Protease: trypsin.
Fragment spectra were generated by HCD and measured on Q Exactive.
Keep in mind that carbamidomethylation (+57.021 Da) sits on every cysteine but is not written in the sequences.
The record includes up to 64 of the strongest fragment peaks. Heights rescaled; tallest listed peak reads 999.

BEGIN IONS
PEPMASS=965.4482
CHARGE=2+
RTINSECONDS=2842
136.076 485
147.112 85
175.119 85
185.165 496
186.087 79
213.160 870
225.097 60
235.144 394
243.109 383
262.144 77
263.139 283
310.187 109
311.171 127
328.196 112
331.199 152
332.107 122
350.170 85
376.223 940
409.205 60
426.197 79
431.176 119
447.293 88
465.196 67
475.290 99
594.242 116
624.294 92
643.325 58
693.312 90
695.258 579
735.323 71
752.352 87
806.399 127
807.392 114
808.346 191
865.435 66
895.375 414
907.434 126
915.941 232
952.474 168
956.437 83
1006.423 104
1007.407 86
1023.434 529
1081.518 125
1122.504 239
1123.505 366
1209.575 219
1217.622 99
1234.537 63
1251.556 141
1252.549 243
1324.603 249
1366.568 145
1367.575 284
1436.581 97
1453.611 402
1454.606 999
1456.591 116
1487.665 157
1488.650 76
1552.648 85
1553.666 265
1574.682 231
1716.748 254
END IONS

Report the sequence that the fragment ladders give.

The neutral mass calculated from the precursor m/z 965.4482 and charge 2+ is 1928.882 Da.

Take water plus a proton (19.018) as the start and read the y series from the C-terminus:
y1 147.112: +128.094 = K
y2 262.144: +115.032 = D
y3 409.205: +147.061 = F
y5 624.294: +215.089 = a gap (could be N + T, or Q + S, in either order)
y6 752.352: +128.058 = Q
y7 865.435: +113.083 = L/I
y8 952.474: +87.039 = S
y9 1081.518: +129.044 = E
y 1209.575: +128.057 = a gap (could be Q, or A + G, in either order)
y 1324.603: +115.028 = D
y 1487.665: +163.062 = Y
y 1574.682: +87.017 = S
From: last y ion; to: whole peptide (MH+); difference: 355.21 = a stretch that the mass alone does not identify

b series, reading in from the N-terminus, initial value a proton (1.007):
b2 186.087: +185.080 = a gap (could be A + N, or G + Q, in either order)
b3 243.109: +57.022 = G

Joining the ladders at b 243.109 and y 1574.682: 113.11 = L/I

Reading, N- to C-terminus: [gap 185.080]GLSYD[gap 128.057]ESLQ[gap 215.089]FDK (unresolved stretches are given as masses). I and L are not distinguished.

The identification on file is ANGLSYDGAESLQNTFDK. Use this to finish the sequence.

AN weighs 185.080, for the gap of 185.080.
GA weighs 128.059, for the gap of 128.057.
NT weighs 215.091, for the gap of 215.089.
Peptide mass: 1928.875 Da (calculated).

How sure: 99%
Labelled peaks: 136.076 (immonium Y); 147.112 (y1); 186.087 (b2); 225.097 (b3-H2O); 243.109 (b3); 262.144 (y2); 409.205 (y3); 426.197 (b5-NH3); 624.294 (y5); 735.323 (y6-NH3); 752.352 (y6); 865.435 (y7); 952.474 (y8); 956.437 (precursor-H2O++); 1081.518 (y9); 1209.575 (y11); 1324.603 (y12); 1487.665 (y13); 1574.682 (y14)